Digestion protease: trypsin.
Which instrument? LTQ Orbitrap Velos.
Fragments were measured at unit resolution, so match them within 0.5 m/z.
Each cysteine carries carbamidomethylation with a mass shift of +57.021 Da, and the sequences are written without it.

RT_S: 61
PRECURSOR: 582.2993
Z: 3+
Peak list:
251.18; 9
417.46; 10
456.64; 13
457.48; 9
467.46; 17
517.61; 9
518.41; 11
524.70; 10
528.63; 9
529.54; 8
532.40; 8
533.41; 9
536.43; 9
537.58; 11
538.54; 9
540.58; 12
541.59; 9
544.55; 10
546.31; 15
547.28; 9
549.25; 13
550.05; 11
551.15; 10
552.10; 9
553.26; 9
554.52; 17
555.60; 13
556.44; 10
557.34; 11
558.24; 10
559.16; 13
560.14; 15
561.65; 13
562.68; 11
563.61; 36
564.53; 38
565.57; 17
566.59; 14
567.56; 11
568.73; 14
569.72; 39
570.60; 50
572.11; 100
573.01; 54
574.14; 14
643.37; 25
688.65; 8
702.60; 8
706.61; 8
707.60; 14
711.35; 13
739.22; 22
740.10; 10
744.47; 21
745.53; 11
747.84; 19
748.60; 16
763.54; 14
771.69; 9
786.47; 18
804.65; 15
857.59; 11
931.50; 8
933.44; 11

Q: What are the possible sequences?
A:
1. HLQALAEAAEHLEQGK: very high

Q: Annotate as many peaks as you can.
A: {"711.35": "y6", "804.65": "y15²⁺", "251.18": "b2", "563.61": "b5", "763.54": "b7", "707.60": "b13²⁺", "771.69": "b14²⁺", "456.64": "y8²⁺ or y13³⁺"}